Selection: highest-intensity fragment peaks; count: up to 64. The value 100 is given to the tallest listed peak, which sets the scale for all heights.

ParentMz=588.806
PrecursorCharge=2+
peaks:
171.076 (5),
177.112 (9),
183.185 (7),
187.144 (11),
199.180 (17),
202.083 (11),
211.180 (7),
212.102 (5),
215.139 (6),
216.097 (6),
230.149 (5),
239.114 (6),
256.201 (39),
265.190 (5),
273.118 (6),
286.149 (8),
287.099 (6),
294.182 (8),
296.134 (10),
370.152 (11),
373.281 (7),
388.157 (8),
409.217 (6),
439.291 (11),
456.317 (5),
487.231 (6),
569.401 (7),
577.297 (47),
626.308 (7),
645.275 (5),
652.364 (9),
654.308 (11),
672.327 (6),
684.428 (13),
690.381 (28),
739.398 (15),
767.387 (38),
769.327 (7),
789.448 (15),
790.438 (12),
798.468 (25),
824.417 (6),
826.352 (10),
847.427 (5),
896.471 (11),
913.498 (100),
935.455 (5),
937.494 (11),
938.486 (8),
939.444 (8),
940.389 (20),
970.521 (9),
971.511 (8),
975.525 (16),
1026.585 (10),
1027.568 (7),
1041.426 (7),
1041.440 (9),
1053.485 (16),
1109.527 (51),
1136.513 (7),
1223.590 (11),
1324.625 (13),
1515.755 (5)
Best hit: [Carbamidomethyl]-GSWVIPADFK, probability 65%
Observed mass: 1175.597 Da
What each peak is: 294.182: y2, 577.297: y5, 690.381: y6, 789.448: y7, 975.525: y8, 202.083: b2, 388.157: b3, 487.231: b4, 370.152: b3-H2O

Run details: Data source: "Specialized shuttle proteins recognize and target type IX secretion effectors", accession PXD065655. Source species: Flavobacterium johnsoniae. Recorded for this sample: strain: CJ1827 (streptomycin-resistant derivative of ATCC 17061); material: cell lysate; medium: Casitone Yeast Extract (CYE); extract: anti-GFP co-immunoprecipitation after DSSO cross-linking. Enzyme used for proteolysis: trypsin. The data come from Q Exactive Plus. These are deconvoluted peaks, so an ion of higher charge, the precursor included, can appear at its 1+ m/z.